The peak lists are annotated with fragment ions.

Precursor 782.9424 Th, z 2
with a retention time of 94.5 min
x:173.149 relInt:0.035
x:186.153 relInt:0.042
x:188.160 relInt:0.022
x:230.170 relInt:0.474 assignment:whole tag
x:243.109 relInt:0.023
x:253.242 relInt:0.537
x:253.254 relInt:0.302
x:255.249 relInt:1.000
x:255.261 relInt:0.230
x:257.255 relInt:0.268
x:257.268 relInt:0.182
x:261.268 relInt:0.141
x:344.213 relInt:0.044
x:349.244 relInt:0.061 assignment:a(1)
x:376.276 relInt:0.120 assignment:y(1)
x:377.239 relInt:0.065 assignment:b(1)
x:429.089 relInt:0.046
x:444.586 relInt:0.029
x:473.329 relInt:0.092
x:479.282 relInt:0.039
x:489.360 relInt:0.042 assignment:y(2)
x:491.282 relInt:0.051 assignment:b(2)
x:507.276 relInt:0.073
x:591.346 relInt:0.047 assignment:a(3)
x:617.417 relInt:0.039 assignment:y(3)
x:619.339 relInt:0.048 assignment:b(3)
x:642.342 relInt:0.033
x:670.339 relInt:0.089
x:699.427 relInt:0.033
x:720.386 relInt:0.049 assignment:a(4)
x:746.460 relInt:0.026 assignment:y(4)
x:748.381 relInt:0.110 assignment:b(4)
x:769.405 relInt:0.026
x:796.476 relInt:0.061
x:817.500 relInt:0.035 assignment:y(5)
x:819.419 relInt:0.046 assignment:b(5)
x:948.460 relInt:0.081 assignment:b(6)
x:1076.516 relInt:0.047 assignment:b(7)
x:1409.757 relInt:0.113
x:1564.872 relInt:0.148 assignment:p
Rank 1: (+229.16)-FNQEAEQLK(+229.16) (confidence 99%)
Mass error: +2.6 ppm; Share of listed intensity explained: 30%; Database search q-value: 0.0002

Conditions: Source species: Cyprinodon variegatus. Sample conditions: run type: fraction series; material: liver; sex: male; TMT mix: 5 ethinyl estradiol 100 ng/L pools and 5 solvent control (DMSO) pools; time: 7 days exposure. Digestion was done with trypsin. Spectra from LTQ Orbitrap Elite.